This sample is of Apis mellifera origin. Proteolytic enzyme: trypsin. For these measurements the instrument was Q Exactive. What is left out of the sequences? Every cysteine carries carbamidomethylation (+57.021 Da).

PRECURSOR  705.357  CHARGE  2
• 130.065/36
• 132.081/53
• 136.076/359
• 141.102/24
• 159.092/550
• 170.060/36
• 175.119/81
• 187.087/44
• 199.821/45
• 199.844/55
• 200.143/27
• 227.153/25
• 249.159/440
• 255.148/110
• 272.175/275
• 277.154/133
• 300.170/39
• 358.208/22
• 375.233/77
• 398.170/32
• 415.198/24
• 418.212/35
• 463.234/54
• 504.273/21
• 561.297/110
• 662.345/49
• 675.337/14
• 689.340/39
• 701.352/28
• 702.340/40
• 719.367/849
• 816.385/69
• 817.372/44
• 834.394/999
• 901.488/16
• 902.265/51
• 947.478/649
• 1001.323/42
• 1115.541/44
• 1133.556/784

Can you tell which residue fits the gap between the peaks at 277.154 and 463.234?
The residue mass of tryptophan (W) is 186.079, which matches the gap of 186.080.

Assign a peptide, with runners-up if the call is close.
#1 YIWIDGTGESLR (99%)

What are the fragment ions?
{"136.08": "Imm-Y", "159.09": "Imm-W", "175.12": "y1", "249.16": "a2", "272.18": "int. IW-CO", "277.15": "b2", "300.17": "int. IW", "358.21": "y3-NH3", "375.23": "y3", "415.20": "int. WID", "463.23": "b3", "504.27": "y4", "561.30": "y5", "662.35": "y6", "701.35": "y7-H2O", "702.34": "y7-NH3", "719.37": "y7", "816.39": "y8-H2O", "817.37": "y8-NH3", "834.39": "y8", "947.48": "y9", "1115.54": "y10-H2O", "1133.56": "y10"}

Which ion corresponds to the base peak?
You are looking at y8 at m/z 834.394, which corresponds to the last 8 residues (DGTGESLR), charge 1+.

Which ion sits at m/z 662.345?
m/z 662.345 = y6; the last 6 residues (TGESLR), charge 1+.

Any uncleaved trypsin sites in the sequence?
The peptide contains none.

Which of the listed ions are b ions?
b2 and b3.